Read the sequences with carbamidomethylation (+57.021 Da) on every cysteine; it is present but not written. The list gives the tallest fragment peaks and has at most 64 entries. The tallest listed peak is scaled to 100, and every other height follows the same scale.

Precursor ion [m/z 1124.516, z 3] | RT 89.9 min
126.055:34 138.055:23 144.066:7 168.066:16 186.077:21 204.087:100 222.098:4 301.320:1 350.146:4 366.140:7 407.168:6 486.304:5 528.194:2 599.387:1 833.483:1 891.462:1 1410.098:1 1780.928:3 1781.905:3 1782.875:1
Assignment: no confident match
Neutral mass: 3370.526 Da

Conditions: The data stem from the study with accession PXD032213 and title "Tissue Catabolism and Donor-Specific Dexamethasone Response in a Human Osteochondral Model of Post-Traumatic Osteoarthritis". The sample material stems from Homo sapiens. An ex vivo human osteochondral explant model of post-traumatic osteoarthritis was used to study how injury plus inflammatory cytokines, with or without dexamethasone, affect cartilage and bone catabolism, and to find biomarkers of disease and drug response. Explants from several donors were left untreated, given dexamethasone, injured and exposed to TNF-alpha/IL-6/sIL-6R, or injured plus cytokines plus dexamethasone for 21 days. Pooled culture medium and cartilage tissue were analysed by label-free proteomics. The sample: material: articular cartilage; clinical group: normal (Collins grade 0-1); treatment: no treatment; time: 21 days culture; medium: low-glucose phenol red-free DMEM. Proteins were digested with trypsin. Mass spectrometer: Q Exactive HF-X. Fragmentation method: HCD.